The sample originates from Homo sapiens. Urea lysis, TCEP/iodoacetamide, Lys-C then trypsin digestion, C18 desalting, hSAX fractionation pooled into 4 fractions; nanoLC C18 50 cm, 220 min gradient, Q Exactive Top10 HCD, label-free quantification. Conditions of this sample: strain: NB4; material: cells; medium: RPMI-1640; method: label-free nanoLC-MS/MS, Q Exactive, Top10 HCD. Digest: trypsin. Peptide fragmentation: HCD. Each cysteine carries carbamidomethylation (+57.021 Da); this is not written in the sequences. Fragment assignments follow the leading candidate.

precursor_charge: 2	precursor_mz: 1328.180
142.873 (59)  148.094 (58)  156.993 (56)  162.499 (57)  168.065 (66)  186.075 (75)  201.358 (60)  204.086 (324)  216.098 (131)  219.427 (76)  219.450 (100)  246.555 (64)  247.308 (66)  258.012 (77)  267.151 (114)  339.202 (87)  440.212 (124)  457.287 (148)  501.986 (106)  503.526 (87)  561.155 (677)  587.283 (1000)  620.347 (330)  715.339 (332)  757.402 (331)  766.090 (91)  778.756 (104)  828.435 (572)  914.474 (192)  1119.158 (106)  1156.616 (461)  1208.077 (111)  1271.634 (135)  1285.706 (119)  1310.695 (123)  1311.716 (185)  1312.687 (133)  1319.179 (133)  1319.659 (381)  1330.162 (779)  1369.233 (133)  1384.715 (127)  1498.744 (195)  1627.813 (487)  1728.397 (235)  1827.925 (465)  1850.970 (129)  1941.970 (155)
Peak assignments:
| m/z | ion |
|---|---|
| 457.287 | y_4 |
| 620.347 | y_5 |
| 757.402 | y_6 |
| 1156.616 | y_10 |
| 914.474 | y_16++ |
| 440.212 | b_4 |
| 587.283 | b_5 |
| 715.339 | b_6 |
| 828.435 | b_7 |
| 1271.634 | b_11 |
| 1384.715 | b_12 |
| 1627.813 | b_14 |
| 1827.925 | b_16 |
| 1319.179 | prec-H2O++ |
| 1319.659 | prec-NH3++ |
| 216.098 | int(TN) |
Possible peptides:
#1 (pyro)-QITNFQLSIENLDQSLAHYGRPK - confident
Formula: C118H183N33O37 | Calculated monoisotopic mass: 2654.3453 Da | Share of listed intensity explained: 53% | Protein match: Proto-oncogene vav (VAV1, P15498) | Position in protein: 382-404 | Taxon: Homo sapiens | Neutral mass: 2654.345 Da | Residues whose order the peaks leave open: Q1-N4, S8-N11, S15-L16, G20-K23